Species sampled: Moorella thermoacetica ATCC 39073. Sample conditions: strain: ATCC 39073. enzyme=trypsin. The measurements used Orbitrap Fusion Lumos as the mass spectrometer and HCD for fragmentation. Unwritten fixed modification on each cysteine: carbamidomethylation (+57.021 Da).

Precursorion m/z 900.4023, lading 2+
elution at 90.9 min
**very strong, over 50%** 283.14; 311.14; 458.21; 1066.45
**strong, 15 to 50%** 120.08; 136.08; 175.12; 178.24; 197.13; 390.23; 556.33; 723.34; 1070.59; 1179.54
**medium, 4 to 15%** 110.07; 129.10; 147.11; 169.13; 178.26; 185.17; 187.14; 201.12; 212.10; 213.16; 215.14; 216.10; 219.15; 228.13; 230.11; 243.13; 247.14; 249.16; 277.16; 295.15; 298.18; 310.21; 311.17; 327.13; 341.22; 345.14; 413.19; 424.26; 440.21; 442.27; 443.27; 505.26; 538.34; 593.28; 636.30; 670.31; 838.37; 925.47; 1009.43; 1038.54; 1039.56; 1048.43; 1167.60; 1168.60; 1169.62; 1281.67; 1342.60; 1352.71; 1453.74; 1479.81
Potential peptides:
- YFFYIGGNDSMDTAAK, 0.99
Modified residues: none
Error: +1.6 ppm
Measured neutral mass: 1798.790 Da
Order not shown by the fragments: Y1-F2, G7-D9, T13-A15
What each peak is:
147.11 → y1
390.23 → y4
505.26 → y5
636.30 → y6
723.34 → y7
1009.43 → y10
1066.45 → y11
1179.54 → y12
1342.60 → y13
311.14 → b2
458.21 → b3
129.10 → y1-H2O
201.12 → y2-NH3
283.14 → a2
228.13 → internal-IGG
249.16 → internal-YI-CO
277.16 → internal-YI
295.15 → internal-FF
120.08 → imm(F)
136.08 → imm(Y)